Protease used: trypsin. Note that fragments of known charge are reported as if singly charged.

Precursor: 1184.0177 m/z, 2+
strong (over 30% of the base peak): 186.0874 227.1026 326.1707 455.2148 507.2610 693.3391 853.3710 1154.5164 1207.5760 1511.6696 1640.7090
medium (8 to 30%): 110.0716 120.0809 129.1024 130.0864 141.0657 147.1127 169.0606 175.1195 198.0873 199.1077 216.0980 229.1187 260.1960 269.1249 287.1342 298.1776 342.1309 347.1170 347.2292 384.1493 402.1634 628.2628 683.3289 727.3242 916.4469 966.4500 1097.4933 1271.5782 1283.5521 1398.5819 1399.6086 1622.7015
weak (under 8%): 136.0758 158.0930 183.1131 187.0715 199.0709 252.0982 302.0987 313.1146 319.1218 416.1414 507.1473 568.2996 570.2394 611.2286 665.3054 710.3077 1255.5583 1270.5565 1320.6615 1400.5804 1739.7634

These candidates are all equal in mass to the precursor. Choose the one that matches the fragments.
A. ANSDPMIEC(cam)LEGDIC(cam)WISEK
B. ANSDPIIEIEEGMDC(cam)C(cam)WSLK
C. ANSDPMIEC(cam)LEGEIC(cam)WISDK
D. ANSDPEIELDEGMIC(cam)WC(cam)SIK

D, ANSDPEIELDEGMIC(cam)WC(cam)SIK. Per candidate, the matched b and y ions number 2 for A, 6 for B, 2 for C and 16 for D.

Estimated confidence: 0.99
Matched peaks:
mz,ion
129.1024,y1-H2O
130.0864,y1-NH3
147.1127,y1
158.0930,a2
169.0606,b2-NH3
186.0874,b2
187.0715,EG internal
199.1077,PE-CO internal
227.1026,PE internal
229.1187,LD internal
260.1960,y2
302.0987,DEG internal
319.1218,C(cam)W-CO internal
342.1309,DPE internal
347.1170,C(cam)W internal
347.2292,y3
455.2148,DPEI internal
507.1473,C(cam)WC(cam) internal
507.2610,y4
693.3391,y5
727.3242,b7
853.3710,y6
966.4500,y7
1097.4933,y8
1154.5164,y9
1270.5565,b12
1283.5521,y10
1398.5819,y11
1511.6696,y12
1622.7015,y13-H2O
1640.7090,y13